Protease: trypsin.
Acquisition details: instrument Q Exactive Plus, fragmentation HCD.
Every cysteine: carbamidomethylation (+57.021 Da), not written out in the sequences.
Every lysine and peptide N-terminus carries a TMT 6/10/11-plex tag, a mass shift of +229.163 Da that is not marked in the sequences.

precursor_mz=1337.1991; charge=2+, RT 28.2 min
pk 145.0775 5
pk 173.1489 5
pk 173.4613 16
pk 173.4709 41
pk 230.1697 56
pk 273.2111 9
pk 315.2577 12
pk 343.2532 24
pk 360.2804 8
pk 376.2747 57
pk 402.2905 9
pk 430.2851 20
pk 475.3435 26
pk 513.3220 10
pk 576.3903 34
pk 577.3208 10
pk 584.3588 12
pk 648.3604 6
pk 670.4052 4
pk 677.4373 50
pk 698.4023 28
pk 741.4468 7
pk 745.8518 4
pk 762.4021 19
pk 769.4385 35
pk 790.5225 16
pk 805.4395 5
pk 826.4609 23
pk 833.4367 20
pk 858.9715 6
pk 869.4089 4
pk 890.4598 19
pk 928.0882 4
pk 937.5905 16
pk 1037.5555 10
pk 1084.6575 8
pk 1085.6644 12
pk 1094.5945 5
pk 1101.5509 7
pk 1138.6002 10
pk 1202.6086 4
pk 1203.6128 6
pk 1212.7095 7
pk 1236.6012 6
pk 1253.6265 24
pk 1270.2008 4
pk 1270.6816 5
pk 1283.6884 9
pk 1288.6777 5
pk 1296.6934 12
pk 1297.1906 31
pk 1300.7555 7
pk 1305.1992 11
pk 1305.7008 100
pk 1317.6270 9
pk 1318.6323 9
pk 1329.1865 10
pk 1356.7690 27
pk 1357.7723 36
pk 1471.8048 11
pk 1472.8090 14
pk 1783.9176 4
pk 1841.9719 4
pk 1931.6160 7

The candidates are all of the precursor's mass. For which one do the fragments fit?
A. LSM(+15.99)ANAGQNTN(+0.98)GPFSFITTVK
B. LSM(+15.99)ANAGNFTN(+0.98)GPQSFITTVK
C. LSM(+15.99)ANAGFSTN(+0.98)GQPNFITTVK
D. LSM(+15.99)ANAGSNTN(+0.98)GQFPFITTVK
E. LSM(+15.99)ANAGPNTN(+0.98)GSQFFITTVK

Choice E, LSM(+15.99)ANAGPNTN(+0.98)GSQFFITTVK.

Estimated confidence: very high
Ions assigned: 376.2747: y1, 475.3435: y2, 576.3903: y3, 677.4373: y4, 790.5225: y5, 937.5905: y6, 1084.6575: y7, 1212.7095: y8, 1356.7690: y10, 1471.8048: y11, 343.2532: b1, 430.2851: b2, 577.3208: b3, 648.3604: b4, 762.4021: b5, 833.4367: b6, 890.4598: b7, 1101.5509: b9, 1202.6086: b10, 1317.6270: b11, 513.3220: b3-CH4SO, 584.3588: b4-CH4SO, 698.4023: b5-CH4SO, 769.4385: b6-CH4SO, 826.4609: b7-CH4SO, 1037.5555: b9-CH4SO, 1138.6002: b10-CH4SO, 1253.6265: b11-CH4SO, 315.2577: a1, 402.2905: a2, 805.4395: a6, 1305.1992: parent-CH4SO^2, 230.1697: cleaved tag, 1203.6128: b10 iso1, 1318.6323: b11 iso1, 1357.7723: y10 iso1, 1472.8090: y11 iso1